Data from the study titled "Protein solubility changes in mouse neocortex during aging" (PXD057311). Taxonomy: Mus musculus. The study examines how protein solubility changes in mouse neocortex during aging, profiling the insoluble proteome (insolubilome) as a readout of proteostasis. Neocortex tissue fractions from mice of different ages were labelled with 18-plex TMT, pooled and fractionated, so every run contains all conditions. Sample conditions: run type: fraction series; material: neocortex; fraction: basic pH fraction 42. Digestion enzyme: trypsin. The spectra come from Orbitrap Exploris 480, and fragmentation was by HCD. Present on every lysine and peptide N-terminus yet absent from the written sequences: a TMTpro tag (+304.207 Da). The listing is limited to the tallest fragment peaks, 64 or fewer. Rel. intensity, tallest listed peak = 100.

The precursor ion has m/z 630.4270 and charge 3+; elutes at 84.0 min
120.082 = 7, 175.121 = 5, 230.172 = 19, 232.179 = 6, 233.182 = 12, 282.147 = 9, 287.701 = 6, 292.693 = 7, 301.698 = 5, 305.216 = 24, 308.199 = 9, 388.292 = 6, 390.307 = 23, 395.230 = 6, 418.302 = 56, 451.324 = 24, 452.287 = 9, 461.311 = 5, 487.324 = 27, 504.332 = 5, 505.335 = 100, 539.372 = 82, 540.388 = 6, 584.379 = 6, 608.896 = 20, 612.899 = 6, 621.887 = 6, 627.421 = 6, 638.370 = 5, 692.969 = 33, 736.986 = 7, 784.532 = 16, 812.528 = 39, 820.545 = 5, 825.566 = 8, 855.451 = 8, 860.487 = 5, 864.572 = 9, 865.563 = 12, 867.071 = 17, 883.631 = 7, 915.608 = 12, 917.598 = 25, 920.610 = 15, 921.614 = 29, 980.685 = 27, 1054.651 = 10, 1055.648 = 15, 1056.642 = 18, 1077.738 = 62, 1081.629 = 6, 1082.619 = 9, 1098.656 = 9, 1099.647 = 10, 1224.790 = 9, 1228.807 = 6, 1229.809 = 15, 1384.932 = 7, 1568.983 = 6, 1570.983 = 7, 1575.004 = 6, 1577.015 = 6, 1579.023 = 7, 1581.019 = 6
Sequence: LSPPLPPKK
How sure: 99%
Modifications: only the fixed ones; Molecular formula: C71[13C]21H156N14[15N]6O20; Bonds covered: 6 of 8; From protein: Phosphatase and actin regulator 1 (Phactr1, Q2M3X8); Species: Mus musculus; Residues the ladder does not order: P3-L5
What each peak is:
  451.324 y1
  883.631 y2
  980.685 y3
  1077.738 y4
  539.372 y4(2+)
  1384.932 y7
  692.969 y7(2+)
  418.302 b1
  505.335 b2
  812.528 b5
  487.324 b2-H2O
  584.379 b3-H2O
  390.307 a1
  784.532 a5
  282.147 int. SPP
  308.199 int. PPL
  395.230 int. SPPL
  627.421 int. PPK
  305.216 intact tag